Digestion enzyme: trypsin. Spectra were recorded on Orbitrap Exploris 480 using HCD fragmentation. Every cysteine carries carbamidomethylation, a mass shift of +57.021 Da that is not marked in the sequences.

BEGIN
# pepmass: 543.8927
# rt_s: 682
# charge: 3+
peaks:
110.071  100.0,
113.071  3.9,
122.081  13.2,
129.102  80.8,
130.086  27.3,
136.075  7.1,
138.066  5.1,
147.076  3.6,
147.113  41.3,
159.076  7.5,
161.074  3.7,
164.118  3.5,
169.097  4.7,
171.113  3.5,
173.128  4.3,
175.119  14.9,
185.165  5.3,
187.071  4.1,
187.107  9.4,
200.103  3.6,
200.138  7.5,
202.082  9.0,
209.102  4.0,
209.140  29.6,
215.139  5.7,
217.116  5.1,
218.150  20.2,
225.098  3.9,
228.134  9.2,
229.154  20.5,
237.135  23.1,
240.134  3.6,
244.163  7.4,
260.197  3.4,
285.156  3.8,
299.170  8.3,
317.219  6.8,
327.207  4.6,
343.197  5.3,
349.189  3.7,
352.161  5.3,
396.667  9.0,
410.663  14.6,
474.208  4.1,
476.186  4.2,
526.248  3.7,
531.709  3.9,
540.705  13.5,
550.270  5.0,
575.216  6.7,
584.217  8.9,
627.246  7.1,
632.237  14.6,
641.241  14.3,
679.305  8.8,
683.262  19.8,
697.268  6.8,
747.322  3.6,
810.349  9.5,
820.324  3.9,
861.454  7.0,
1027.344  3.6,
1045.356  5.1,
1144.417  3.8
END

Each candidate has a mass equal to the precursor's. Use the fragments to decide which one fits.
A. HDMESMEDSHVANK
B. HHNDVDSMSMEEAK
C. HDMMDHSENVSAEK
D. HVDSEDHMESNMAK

D, namely HVDSEDHMESNMAK. b and y ions that find a matching peak: 1 for A, 3 for B, 1 for C and 17 for D.

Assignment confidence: confident, 99%
Peaks accounted for: 147.113: y(1) | 218.150: y(2) | 349.189: y(3) | 550.270: y(5) | 679.305: y(6) | 810.349: y(7) | 474.208: y(8)++ | 697.268: y(12)++ | 237.135: b(2) | 352.161: b(3) | 683.262: b(6) | 820.324: b(7) | 410.663: b(7)++ | 476.186: b(8)++ | 540.705: b(9)++ | 584.217: b(10)++ | 641.241: b(11)++ | 129.102: y(1)-H2O | 130.086: y(1)-NH3 | 200.138: y(2)-H2O | 396.667: y(7)-H2O++ | 575.216: b(10)-H2O++ | 632.237: b(11)-H2O++ | 209.140: a(2) | 202.082: internal SN | 110.071: imm. H